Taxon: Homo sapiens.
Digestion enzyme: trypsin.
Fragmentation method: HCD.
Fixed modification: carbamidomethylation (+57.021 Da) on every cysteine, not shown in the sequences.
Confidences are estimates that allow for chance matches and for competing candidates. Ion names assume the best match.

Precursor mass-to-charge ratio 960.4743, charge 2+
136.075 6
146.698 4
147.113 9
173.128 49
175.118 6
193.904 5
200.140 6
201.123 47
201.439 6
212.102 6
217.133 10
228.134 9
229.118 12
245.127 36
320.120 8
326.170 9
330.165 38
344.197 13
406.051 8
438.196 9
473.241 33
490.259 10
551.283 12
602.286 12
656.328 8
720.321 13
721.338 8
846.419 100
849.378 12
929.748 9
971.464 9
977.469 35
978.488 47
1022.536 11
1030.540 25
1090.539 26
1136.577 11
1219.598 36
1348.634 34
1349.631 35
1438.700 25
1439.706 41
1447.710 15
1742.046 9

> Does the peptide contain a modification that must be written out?
No reportable modification.

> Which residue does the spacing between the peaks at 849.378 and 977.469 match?
Delta = 128.091; match: lysine (K) (residue mass 128.095).

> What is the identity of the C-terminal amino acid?
K = lysine.

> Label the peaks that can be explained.
y14++ at 846.419; a2 at 201.123; internal PF at 245.127; y10 at 1219.598; y11 iso1 at 1349.631; y8 at 977.469; y11 at 1348.634; b4 at 473.241; y12 at 1447.710; internal PFV at 344.197; y7 at 849.378; internal PFVEE at 602.286; b2 at 229.118; internal PF-CO at 217.133; b3 at 326.170; y1 at 147.113; internal QV at 228.134; internal QV-CO at 200.140

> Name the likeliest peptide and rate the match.
DLPFVEEIKEGECQVK (confidence 99%)

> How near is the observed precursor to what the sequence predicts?
m/z calculated: 960.4746. Resulting error: -0.3 ppm.

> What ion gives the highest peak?
The peak at m/z 846.419 belongs to y14++, i.e. the last 14 residues (PFVEEIKEGECQVK), charge 2+.